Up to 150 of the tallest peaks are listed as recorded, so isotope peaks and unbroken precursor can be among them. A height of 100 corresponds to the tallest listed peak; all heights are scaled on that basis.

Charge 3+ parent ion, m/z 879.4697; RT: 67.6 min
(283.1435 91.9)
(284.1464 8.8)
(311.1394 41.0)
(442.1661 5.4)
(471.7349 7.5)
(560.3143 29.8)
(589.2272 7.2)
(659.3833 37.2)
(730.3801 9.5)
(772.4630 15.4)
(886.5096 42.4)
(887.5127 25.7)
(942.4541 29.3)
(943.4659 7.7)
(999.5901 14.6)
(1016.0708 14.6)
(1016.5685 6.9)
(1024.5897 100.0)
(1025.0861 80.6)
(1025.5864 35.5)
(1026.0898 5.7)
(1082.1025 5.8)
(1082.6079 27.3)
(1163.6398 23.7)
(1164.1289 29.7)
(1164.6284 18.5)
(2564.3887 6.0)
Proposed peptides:
* FYYDPVERPGVSNLINIVSGIQR (strong)
Modified residues: none
Molecular formula: C120H186N32O35
Share of listed intensity explained: 81%
Cleavages seen: 8 of 22
Protein match: Tryptophan--tRNA ligase, mitochondrial (MSW1, P04803)
Protein positions: 281-303
Peaks accounted for:
| m/z | ion |
|---|---|
| 283.1435 | a2 |
| 284.1464 | a2 M+1 |
| 311.1394 | b2 |
| 560.3143 | y5 |
| 589.2272 | b4 |
| 659.3833 | y6 |
| 772.4630 | y7 |
| 886.5096 | y8 |
| 887.5127 | y8 M+1 |
| 999.5901 | y9 |
| 1016.0708 | y19-NH3++ |
| 1016.5685 | y19-NH3++ M+1 |
| 1024.5897 | y19++ |
| 1025.0861 | y19++ M+1 |
| 1025.5864 | y19++ M+2 |
| 1026.0898 | y19++ M+3 |
| 1082.1025 | y20++ |
| 1163.6398 | y21++ |

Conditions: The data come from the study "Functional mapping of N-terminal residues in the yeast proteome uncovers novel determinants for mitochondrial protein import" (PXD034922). The sample analysed here came from Saccharomyces cerevisiae. Recorded for this sample: strain: BY4741; material: cells; genotype: ARD1-protein A tagged; treatment: bait Ard1p (NatA); extract: IgG affinity purification of translating ribosomes (sel-TRAP). Peptides were generated by digestion with trypsin. Fragmentation by HCD; spectra measured on Q Exactive.